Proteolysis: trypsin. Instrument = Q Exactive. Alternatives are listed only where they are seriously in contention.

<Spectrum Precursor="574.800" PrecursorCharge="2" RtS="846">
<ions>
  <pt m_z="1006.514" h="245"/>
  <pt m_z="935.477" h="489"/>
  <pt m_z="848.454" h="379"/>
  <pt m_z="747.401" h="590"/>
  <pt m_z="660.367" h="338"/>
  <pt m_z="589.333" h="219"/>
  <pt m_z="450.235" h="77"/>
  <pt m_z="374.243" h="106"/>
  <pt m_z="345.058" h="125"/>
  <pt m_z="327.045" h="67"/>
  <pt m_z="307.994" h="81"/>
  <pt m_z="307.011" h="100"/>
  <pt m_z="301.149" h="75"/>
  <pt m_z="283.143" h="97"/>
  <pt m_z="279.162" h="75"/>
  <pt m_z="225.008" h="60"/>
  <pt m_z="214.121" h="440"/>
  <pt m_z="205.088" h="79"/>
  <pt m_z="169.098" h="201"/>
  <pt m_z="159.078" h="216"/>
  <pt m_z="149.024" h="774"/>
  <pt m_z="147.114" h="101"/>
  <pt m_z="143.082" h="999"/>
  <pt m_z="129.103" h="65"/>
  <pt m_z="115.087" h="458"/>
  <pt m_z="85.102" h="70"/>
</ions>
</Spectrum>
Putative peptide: AAASTSASQVQK
Reliability: 0.99
Modified residues: none
Calculated mass: 1147.5833 Da
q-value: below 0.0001
Neutral mass: 1147.585 Da
Order taken from the database: S8-Q9, V10-Q11
Identified fragments:
* 147.114 = y1
* 374.243 = y3
* 589.333 = y5
* 660.367 = y6
* 747.401 = y7
* 848.454 = y8
* 935.477 = y9
* 1006.514 = y10
* 143.082 = b2
* 214.121 = b3
* 301.149 = b4
* 129.103 = y1-H2O
* 283.143 = b4-H2O
* 115.087 = a2
* 159.078 = int. AS